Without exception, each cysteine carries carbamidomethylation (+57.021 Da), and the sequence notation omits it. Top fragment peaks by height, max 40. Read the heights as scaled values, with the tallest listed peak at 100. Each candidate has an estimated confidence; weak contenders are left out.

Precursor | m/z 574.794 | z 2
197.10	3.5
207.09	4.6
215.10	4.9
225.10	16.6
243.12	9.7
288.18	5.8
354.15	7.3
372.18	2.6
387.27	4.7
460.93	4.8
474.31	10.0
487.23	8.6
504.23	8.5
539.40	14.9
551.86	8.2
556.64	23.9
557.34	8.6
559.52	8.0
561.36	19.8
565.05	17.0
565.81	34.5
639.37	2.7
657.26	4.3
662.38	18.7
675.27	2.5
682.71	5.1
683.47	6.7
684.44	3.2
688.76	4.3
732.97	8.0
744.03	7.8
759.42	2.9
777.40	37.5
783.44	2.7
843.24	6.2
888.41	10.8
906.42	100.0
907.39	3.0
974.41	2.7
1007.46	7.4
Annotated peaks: 288.18 = y2, 387.27 = y3, 474.31 = y4, 561.36 = y5, 662.38 = y6, 777.40 = y7, 906.42 = y8, 1007.46 = y9, 504.23 = y9(2+), 243.12 = b2, 372.18 = b3, 487.23 = b4, 675.27 = b6, 974.41 = b9, 759.42 = y7-H2O, 888.41 = y8-H2O, 225.10 = b2-H2O, 354.15 = b3-H2O, 657.26 = b6-H2O, 215.10 = a2, 565.81 = precursor-H2O(2+), 907.39 = y8 iso1
Putative peptide: [Acetyl]-VTEDTSSVLR (75%); alternatively none of these (25%)

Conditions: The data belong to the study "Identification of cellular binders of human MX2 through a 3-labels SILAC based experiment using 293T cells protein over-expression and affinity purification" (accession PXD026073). Sample: Homo sapiens. The study searches for cellular proteins that bind the interferon-induced antiviral protein MX2 in human 293T cells. Tagged MX2, MX1, the MX2 R11-13A mutant, GFP or GFP fused to the MX2 amino-terminal domain, or empty vector were over-expressed in cells labelled by 3-plex SILAC, affinity purified, pooled and compared by binding protein ratios. Experimental condition: strain: 293T; material: cell lysate; extract: streptavidin affinity purification. Proteolysis was carried out with trypsin. The instrument was LTQ Orbitrap Velos. Fragment tolerance: 0.5 m/z.